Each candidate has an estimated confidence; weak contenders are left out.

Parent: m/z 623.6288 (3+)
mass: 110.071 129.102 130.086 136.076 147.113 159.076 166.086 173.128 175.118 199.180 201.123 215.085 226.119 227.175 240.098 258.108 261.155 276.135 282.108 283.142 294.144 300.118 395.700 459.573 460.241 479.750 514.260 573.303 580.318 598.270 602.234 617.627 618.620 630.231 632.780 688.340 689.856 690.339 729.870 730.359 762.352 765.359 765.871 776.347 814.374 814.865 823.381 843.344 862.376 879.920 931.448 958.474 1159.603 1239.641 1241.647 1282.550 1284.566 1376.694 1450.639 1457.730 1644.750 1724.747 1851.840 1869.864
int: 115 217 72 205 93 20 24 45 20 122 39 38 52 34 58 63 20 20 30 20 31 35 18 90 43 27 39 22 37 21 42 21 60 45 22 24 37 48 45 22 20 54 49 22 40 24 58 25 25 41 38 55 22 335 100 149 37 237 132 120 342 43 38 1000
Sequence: C[+39.9949]VSYHGRPPSASPATGNK
Estimated probability: 70%
Peak identities: Imm-H = 110.071 | y1-H2O = 129.102 | y1-NH3 = 130.086 | Imm-Y = 136.076 | y1 = 147.113 | a2 = 215.085 | y2 = 261.155 | b11++ = 598.270 | a5 = 602.234 | precursor-H2O+++ = 617.627 | b5 = 630.231 | b12-H2O++ = 632.780 | b15++ = 776.347 | b7 = 843.344 | y13 = 1239.641 | b12 = 1282.550 | y14 = 1376.694 | b14 = 1450.639

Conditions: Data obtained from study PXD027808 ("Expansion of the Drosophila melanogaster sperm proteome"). The specimen is from Drosophila melanogaster. Sample details: strain: w1118; material: sperm from seminal vesicles; time: 7 days old; medium: cornmeal medium. Cleaved with trypsin. Acquisition was done on Q Exactive.